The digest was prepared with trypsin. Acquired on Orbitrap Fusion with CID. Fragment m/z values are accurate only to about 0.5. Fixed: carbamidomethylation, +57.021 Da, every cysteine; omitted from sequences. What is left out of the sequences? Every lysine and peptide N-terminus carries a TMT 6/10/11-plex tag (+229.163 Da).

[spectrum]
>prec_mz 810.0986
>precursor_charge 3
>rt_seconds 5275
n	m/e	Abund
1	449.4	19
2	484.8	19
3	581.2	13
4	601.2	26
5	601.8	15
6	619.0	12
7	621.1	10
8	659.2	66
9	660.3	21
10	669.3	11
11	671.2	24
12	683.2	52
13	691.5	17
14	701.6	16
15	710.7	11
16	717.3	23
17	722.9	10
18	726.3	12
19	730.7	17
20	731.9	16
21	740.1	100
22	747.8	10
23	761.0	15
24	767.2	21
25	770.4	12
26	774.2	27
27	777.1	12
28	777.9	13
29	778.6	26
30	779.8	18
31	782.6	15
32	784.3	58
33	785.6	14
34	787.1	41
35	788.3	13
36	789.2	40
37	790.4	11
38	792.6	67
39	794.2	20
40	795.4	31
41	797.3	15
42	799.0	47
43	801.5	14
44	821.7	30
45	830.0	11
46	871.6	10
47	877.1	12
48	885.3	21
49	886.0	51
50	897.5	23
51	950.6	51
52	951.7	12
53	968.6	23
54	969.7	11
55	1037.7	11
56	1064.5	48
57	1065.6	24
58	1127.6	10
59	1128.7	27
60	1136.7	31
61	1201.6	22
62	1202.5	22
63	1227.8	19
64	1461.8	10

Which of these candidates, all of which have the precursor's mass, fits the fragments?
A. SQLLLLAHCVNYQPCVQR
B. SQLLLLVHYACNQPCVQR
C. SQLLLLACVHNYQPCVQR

Best fit: C

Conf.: near certain, 99%
Peak assignments: 740.1 -> b11++, 659.2 -> y5+, 784.3 -> b5+, 683.2 -> b10++, 950.6 -> y7+, 1064.5 -> y8+, 787.1 -> y6+, 821.7 -> b12++, 1128.7 -> b8+, 601.2 -> y9++, 1065.6 -> y8+ isotope, 671.2 -> b4+, 968.6 -> b7+, 897.5 -> b6+, 1201.6 -> y9+, 885.3 -> b13++, 660.3 -> y5+ isotope, 1227.8 -> b9+, 788.3 -> y6+ isotope, 951.7 -> y7+ isotope, 770.4 -> y6-NH3+, 969.7 -> b7+ isotope, 1127.6 -> b17++